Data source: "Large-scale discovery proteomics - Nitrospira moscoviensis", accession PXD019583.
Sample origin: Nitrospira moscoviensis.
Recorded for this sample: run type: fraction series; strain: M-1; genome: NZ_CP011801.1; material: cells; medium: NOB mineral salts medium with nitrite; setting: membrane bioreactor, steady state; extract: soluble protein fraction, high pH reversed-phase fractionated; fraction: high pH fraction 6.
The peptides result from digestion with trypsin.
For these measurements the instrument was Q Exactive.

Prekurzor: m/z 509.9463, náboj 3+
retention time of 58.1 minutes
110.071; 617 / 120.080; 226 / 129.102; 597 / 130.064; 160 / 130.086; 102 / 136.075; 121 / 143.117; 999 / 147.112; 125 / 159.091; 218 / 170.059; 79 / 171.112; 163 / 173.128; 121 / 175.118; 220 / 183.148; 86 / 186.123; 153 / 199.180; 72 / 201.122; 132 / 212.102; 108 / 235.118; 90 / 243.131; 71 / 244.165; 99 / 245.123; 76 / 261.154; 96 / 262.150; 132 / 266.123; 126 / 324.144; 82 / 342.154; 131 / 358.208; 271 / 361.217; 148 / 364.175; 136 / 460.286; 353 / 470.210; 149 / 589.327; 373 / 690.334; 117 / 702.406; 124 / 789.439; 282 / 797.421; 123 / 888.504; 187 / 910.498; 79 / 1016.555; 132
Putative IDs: {"GLGFHQVSLEVVRS": "99%"}
PTMs: none
Formula: C68H110N20O20
Calculated mass: 1526.8205 Da
Precursor error: -2.3 ppm
Bond coverage: 9 of 13
Source protein: Biopolymer transport protein exbD (exbD, A0A0K2G8T1)
Position in protein: 111-124
Neutral mass: 1526.817 Da
Ions assigned:
  262.150 y2
  361.217 y3
  460.286 y4
  589.327 y5
  702.406 y6
  789.439 y7
  888.504 y8
  1016.555 y9
  171.112 b2
  245.123 y2-NH3
  143.117 a2
  173.128 int SL-CO
  201.122 int SL
  243.131 int LE
  266.123 int HQ
  342.154 int GFH
  470.210 int GFHQ
  110.071 immonium H
  120.080 immonium F